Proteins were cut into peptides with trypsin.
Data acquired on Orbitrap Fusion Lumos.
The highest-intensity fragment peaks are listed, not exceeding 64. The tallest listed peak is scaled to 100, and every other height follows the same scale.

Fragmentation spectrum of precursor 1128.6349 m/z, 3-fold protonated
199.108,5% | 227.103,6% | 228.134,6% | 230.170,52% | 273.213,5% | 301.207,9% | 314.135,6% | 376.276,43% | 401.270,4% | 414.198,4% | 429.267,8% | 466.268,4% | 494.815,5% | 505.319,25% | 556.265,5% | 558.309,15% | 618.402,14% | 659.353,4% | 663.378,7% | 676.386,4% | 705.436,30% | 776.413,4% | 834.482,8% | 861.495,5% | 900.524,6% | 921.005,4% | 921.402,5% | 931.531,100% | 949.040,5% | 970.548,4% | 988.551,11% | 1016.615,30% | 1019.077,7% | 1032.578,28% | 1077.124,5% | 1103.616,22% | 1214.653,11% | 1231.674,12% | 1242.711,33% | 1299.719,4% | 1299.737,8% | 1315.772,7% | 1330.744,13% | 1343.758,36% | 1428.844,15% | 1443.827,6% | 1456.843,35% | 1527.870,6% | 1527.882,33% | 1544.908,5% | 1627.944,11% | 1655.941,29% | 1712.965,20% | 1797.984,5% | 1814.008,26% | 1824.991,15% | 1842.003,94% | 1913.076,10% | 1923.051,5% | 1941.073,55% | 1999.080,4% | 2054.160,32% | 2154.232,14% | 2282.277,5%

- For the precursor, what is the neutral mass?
  It is 3382.883 Da, since (m/z − 1.00728) × 3 gives that value.

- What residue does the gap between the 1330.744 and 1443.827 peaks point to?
  Here the gap is 113.083, a match for leucine or isoleucine (L/I) with its residue mass of 113.084.

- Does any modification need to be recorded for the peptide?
  Yes. The peptide carries the following: a TMT 6/10/11-plex tag on the N-terminus, a TMT 6/10/11-plex tag on K5 and a TMT 6/10/11-plex tag on K25.

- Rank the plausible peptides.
  [TMT6plex]-AQETK[TMT6plex]PETLAQGEVIVQATPESLEK[TMT6plex]
Match probability: 99%

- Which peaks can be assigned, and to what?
  199.108 is TP internal | 227.103 is PE internal | 228.134 is VQ internal | 230.170 is tag ion | 273.213 is a1 | 301.207 is b1 | 314.135 is PES internal | 376.276 is y1 | 401.270 is a2 | 414.198 is QGEV internal | 429.267 is b2 | 466.268 is y6++ | 505.319 is y2 | 556.265 is PESLE internal | 558.309 is b3 | 618.402 is y3 | 659.353 is b4 | 663.378 is b8-H2O++ | 705.436 is y4 | 834.482 is y5 | 931.531 is y6 | 1016.615 is b5 | 1019.077 is b15-NH3++ | 1032.578 is y7 | 1077.124 is b16++ | 1103.616 is y8 | 1214.653 is y9-NH3 | 1231.674 is y9 | 1242.711 is b7 | 1315.772 is a8 | 1330.744 is y10 | 1343.758 is b8 | 1428.844 is a9 | 1443.827 is y11 | 1456.843 is b9 | 1527.882 is b10 | 1627.944 is a11 | 1655.941 is b11 | 1712.965 is b12 | 1814.008 is a13 | 1824.991 is b13-NH3 | 1842.003 is b13 | 1913.076 is a14 | 1923.051 is b14-H2O | 1941.073 is b14 | 2054.160 is b15